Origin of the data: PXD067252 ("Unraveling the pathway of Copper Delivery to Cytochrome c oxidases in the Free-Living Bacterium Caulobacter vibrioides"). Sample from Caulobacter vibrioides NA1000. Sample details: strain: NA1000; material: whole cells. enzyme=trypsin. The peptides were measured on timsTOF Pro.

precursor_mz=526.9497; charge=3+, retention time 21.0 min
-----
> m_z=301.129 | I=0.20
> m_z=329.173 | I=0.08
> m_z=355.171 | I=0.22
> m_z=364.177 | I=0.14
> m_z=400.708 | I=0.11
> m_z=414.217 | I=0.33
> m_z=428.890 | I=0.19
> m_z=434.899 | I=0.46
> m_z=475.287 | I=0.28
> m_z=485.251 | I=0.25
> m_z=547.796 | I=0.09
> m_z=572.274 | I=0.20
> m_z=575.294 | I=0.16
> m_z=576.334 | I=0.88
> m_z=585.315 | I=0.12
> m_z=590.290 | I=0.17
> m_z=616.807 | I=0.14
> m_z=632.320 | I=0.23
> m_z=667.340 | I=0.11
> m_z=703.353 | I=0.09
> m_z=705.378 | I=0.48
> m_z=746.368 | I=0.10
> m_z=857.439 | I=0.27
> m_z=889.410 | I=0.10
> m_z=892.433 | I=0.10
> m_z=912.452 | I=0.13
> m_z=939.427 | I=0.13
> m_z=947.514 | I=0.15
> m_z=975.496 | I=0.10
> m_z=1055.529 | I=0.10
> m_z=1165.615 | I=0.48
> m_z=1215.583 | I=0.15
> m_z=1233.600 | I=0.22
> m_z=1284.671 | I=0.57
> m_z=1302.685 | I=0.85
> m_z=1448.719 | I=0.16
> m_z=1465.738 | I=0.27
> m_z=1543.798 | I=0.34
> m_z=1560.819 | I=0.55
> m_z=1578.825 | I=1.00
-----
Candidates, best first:
* LYHAFNKETGAVTK | 0.99
Modifications: none | Chemical formula: C72H111N19O21 | Calculated monoisotopic mass: 1577.8202 Da | Precursor error: +4.5 ppm | Bonds covered: 10 of 13 | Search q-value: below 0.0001 | From protein: Ribonucleoside-diphosphate reductase subunit beta (CCNA_00261, A0A0H3C4U9) | Neutral mass: 1577.827 Da
What each peak is: 301.129 int(YH), 414.217 b3, 434.899 y12+++, 475.287 y5, 485.251 b4, 547.796 y10++, 572.274 b10-H2O++, 576.334 y6, 616.807 b11++, 632.320 b5, 705.378 y7, 746.368 b6, 857.439 b7-NH3, 947.514 y9, 1165.615 y11, 1215.583 b11-NH3, 1284.671 y12-H2O, 1302.685 y12, 1448.719 y13-NH3, 1465.738 y13, 1578.825 precursor